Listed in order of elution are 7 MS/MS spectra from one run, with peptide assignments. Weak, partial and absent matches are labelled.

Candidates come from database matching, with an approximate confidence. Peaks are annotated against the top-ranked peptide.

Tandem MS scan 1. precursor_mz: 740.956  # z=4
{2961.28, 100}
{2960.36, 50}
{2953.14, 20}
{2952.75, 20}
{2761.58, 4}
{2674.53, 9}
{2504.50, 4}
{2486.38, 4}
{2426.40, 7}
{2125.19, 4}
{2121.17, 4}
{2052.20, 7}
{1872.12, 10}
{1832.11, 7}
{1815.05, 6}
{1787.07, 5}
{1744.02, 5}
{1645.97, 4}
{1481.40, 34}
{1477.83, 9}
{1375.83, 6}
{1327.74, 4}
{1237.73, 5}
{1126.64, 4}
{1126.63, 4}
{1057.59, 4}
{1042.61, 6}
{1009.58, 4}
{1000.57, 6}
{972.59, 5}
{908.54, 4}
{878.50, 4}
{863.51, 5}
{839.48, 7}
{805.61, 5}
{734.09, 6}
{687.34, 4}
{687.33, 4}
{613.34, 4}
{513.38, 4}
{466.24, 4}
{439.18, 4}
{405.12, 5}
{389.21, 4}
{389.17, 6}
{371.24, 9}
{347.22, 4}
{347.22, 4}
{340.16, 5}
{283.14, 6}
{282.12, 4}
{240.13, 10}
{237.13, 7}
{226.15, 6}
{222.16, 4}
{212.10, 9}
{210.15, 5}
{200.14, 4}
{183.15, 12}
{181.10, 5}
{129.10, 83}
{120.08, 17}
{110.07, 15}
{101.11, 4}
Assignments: -
Candidate sequences: unidentified

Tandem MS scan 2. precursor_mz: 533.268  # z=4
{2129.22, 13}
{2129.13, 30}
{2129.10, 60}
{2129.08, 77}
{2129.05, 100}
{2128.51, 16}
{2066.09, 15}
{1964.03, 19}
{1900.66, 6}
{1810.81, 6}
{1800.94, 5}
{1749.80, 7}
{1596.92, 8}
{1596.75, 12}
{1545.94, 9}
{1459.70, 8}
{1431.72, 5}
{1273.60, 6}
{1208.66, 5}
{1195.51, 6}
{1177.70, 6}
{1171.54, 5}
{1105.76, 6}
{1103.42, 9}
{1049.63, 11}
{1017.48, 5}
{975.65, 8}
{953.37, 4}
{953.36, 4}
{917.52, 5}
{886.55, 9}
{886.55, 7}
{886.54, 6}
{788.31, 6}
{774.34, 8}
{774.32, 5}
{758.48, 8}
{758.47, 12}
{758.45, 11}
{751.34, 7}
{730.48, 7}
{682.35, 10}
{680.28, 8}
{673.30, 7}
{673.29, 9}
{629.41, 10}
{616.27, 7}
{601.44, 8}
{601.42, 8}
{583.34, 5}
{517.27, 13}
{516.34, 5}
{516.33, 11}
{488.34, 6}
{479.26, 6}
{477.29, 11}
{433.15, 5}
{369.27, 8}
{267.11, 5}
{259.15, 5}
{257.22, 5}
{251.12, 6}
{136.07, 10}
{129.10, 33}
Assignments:
136.07	Imm-Y
369.27	b3
488.34	a4
516.33	b4
517.27	precursor-CH4SO++++
601.42	a5
616.27	y5-CH4SO
629.41	b5
751.34	y12++
758.45	b6
774.34	y7-CH4SO
886.55	b7
953.36	y8
1049.63	b8
1177.70	b9
1596.75	y13-H2O
Candidate sequences:
#1 IVRFLEKYKDSAQRDDM(ox), 0.90
Mods: oxidation on M17; Calculated monoisotopic mass: 2129.0575 Da; Bonds covered: 7 of 16; Protein match: Sodium/potassium-transporting ATPase subunit beta-1 (ATP1B1, P05026)

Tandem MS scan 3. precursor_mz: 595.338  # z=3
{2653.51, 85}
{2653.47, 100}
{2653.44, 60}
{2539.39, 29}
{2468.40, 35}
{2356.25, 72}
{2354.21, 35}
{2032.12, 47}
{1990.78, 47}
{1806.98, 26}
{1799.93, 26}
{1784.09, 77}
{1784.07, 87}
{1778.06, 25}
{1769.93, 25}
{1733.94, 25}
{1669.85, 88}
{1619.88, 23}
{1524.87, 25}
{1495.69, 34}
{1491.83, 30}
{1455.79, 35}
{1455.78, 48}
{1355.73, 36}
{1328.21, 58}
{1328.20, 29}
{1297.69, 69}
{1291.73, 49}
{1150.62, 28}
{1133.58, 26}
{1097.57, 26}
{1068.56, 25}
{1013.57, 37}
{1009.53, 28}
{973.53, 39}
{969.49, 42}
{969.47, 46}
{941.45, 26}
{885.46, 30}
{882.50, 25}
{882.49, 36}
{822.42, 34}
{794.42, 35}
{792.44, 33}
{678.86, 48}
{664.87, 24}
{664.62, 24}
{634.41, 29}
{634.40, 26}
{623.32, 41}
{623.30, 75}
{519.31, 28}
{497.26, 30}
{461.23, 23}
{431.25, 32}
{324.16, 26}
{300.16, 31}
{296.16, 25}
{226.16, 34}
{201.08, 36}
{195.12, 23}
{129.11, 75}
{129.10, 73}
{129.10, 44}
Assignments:
634.40	y5
678.86	y10++
792.44	y12++
882.49	y7-NH3
1133.58	b9-NH3
1150.62	b9
1297.69	b10
1455.79	y11
Candidate sequences:
#1 LSKVWRDQHFVKIQ, 0.90
Mods: none; Calculated monoisotopic mass: 1782.9893 Da; Bonds covered: 5 of 13; Protein match: Transferrin receptor protein 1 (TFRC, P02786)

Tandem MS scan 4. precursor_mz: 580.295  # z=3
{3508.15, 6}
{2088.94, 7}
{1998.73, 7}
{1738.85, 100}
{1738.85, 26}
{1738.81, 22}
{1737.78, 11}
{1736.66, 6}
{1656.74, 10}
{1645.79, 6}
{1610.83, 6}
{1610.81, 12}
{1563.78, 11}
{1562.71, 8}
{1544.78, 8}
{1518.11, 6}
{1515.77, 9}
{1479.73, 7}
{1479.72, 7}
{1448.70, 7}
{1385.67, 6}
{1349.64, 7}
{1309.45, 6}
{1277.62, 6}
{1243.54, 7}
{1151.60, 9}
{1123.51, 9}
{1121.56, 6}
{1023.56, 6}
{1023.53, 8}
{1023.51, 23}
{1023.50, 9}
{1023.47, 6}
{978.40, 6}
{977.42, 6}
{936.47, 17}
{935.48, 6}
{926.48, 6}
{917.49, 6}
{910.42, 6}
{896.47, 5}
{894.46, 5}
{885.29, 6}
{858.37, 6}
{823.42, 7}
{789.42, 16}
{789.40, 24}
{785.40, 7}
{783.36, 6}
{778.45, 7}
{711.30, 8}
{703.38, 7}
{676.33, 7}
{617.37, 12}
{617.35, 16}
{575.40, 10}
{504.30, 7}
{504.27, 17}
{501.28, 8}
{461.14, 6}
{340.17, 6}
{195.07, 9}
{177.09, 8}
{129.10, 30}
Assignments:
504.27	y4
617.35	y5
785.40	b7-H2O
789.42	y7
936.47	y8
1023.51	y9
1151.60	y10
1479.73	y13
1610.81	y14
Candidate sequences:
#1 KMAQEKSFGDISERL, 0.99
Mods: none; Calculated monoisotopic mass: 1737.8720 Da; Bonds covered: 8 of 14; Protein match: Polypeptide N-acetylgalactosaminyltransferase 6 (GALNT6, Q8NCL4)

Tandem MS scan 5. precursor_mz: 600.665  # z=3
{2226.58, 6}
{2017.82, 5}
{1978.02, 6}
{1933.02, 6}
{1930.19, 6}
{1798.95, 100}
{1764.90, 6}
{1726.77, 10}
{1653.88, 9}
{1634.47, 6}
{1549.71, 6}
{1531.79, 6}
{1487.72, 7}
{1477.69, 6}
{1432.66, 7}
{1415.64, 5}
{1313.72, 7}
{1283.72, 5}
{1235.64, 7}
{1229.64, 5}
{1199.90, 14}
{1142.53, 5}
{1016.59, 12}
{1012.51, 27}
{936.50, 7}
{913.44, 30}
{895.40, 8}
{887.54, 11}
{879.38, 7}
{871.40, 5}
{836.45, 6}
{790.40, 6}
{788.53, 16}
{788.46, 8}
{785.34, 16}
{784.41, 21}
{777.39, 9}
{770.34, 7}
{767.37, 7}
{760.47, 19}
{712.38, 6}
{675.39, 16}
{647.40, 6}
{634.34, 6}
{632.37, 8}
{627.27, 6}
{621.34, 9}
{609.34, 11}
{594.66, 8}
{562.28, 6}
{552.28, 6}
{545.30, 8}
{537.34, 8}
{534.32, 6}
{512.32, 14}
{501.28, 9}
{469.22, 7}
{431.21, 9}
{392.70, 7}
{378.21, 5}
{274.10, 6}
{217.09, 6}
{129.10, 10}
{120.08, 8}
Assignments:
378.21	y4
392.70	y7++
512.32	b4
594.66	precursor-H2O+++
621.34	y6
675.39	b5
760.47	a6
767.37	y7-NH3
784.41	y7
788.46	b6
887.54	b7
913.44	y8
1012.51	y9
1016.59	b8
1653.88	b14
Candidate sequences:
#1 LIREYIVEYSRSGSK, 0.98
Mods: none; Calculated monoisotopic mass: 1798.9577 Da; Bonds covered: 8 of 14; Protein match: Sortilin-related receptor (SORL1, Q92673)

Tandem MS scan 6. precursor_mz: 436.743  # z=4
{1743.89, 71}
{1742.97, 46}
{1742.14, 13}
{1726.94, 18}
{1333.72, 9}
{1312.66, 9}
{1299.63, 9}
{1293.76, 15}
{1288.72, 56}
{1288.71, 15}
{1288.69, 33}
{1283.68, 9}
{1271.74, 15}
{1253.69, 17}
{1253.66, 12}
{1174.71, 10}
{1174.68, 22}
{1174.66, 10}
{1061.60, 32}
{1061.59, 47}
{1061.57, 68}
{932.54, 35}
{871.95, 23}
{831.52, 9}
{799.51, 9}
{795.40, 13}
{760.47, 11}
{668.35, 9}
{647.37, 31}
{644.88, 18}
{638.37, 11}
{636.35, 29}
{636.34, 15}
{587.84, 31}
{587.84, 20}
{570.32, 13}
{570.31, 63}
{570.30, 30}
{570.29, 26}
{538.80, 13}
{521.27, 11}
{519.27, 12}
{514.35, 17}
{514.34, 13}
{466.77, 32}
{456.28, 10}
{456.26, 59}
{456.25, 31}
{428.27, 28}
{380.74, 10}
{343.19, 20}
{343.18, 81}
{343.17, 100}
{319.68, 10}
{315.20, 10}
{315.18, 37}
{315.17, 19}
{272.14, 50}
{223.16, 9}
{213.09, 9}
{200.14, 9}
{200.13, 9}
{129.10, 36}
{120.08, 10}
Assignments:
272.14	b2
315.17	a3
315.18	y6-H2O++
343.17	b3
380.74	y7++
456.26	b4
466.77	y9++
519.27	y5
570.30	b5
587.84	y11++
636.34	y12-NH3++
647.37	y6
795.40	b7-NH3
932.54	y9
1061.59	y10
1174.68	y11
1288.71	y12
Candidate sequences:
#1 RDALNIETAIKTKGVD, 0.99
Mods: none; Calculated monoisotopic mass: 1742.9527 Da; Bonds covered: 9 of 15

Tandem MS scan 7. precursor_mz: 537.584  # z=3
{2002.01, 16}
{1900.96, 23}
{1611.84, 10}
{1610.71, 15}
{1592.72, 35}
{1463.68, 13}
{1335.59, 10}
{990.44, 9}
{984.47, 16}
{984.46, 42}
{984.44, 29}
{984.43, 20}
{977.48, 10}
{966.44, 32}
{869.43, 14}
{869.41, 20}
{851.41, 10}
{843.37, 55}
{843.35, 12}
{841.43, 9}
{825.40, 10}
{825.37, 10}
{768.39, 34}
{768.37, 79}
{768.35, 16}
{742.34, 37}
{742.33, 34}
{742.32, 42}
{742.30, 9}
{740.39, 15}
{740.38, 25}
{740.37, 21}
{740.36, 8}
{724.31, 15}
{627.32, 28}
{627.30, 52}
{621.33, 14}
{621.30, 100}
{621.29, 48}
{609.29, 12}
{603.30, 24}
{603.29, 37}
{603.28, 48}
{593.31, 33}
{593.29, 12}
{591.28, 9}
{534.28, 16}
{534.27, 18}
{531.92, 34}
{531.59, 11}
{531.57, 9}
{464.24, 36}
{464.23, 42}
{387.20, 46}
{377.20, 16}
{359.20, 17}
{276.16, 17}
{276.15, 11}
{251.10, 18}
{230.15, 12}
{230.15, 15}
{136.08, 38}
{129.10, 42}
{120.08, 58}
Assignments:
120.08	Imm-F
136.08	Imm-Y
230.15	TK internal
251.10	YS internal
276.16	y2
359.20	a3
377.20	y3
387.20	b3
464.23	y4
531.57	precursor-H2O+++
531.92	precursor-NH3+++
534.27	b4
603.29	b5-H2O
609.29	y5-H2O
621.30	b5
627.30	y5
724.31	y6-H2O
740.37	a6
742.33	y6
768.37	b6
825.37	y7-H2O
843.37	y7
851.41	b7-H2O
869.41	b7
966.44	b8-H2O
984.44	b8
990.44	y8
1335.59	b11
1463.68	b12
Candidate sequences:
#1 RTEFSFTDYSTKE, 0.99
Mods: none; Calculated monoisotopic mass: 1609.7260 Da; Bonds covered: 10 of 12; Protein match: Cochlin (COCH, O43405)

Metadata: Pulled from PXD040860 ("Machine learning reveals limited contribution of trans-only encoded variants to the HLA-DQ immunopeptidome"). Organism of origin: Homo sapiens. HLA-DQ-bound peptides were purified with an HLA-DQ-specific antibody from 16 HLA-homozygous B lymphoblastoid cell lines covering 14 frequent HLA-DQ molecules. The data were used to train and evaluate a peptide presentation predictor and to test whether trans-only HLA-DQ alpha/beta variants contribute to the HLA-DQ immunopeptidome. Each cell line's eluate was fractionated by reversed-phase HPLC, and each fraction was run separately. Experimental condition: run type: fraction series; material: HLA-homozygous B lymphoblastoid cells; medium: RPMI with 15% fetal bovine serum and sodium pyruvate; extract: HLA-DQ-bound peptides (SPVL3 antibody affinity eluate); fraction: RP-HPLC fraction 20. These are peptides measured without any protease digest. Tandem mass spectra were obtained on TripleTOF 5600.